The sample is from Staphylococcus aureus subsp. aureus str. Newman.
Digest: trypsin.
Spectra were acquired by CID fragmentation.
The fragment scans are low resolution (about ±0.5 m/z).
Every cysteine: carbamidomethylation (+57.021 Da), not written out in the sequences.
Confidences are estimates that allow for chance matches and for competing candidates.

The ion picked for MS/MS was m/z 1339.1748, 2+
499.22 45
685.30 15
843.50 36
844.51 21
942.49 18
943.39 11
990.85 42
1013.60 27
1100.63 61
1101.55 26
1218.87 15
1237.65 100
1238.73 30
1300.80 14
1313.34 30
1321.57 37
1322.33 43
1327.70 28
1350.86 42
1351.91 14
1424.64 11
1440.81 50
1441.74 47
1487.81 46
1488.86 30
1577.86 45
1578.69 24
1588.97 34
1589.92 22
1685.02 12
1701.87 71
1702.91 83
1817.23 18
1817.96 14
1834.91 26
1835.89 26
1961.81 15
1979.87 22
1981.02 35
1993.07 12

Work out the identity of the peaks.
499.22 y4
685.30 y6
843.50 y8
942.49 y9
1013.60 y10
1100.63 y11
1237.65 y12
1350.86 y13
1487.81 y14
1588.97 y15
1701.87 y16
1979.87 y18
990.85 y18²⁺
1218.87 y22²⁺
1327.70 b11
1440.81 b12
1577.86 b13
1834.91 b16
1993.07 b18
1685.02 y16-NH3
1817.96 b16-NH3
943.39 y9+i
1101.55 y11+i
1238.73 y12+i
1351.91 y13+i
1441.74 b12+i
1488.86 y14+i
1578.69 b13+i
1589.92 y15+i
1702.91 y16+i
1835.89 b16+i

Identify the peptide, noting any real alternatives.
LQNLNDYDLTHLHSAVSAGEPLNR, confident, 99%

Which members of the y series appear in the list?
y4, y6, y8, y9, y10, y11, y12, y13, y14, y15, y16, y18 and y22.